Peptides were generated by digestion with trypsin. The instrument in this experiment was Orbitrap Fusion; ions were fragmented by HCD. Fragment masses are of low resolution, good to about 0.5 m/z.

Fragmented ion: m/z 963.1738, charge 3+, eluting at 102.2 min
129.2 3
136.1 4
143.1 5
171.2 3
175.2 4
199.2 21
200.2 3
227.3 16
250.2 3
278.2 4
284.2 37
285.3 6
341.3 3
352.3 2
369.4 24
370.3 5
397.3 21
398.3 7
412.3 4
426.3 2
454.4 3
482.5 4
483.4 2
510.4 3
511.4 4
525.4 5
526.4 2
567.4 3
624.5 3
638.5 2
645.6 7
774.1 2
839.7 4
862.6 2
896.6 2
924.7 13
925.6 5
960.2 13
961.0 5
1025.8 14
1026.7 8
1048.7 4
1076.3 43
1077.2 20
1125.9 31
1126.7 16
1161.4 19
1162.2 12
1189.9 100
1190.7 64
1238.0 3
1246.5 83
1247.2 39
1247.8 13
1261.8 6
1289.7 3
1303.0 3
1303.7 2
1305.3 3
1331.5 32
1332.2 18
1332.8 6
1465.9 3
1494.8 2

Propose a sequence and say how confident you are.
* LIGIIGAVTMAGIMAADRSESPSLTQER	99%

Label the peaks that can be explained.
175.2,y1
199.2,a2 or b4(2+)
227.3,b2
284.2,b3
369.4,a4 or b8(2+)
397.3,b4
398.3,b4 13C
510.4,b5
567.4,b6
638.5,b7
774.1,y14(2+)
839.7,y15(2+)
924.7,y17(2+)
960.2,y18(2+)
1025.8,y19(2+)
1076.3,y20(2+)
1125.9,y21(2+)
1161.4,y22(2+)
1189.9,y23(2+)
1246.5,y24(2+)
1289.7,y11
1303.0,y25(2+)
1331.5,y26(2+)
1465.9,b16-18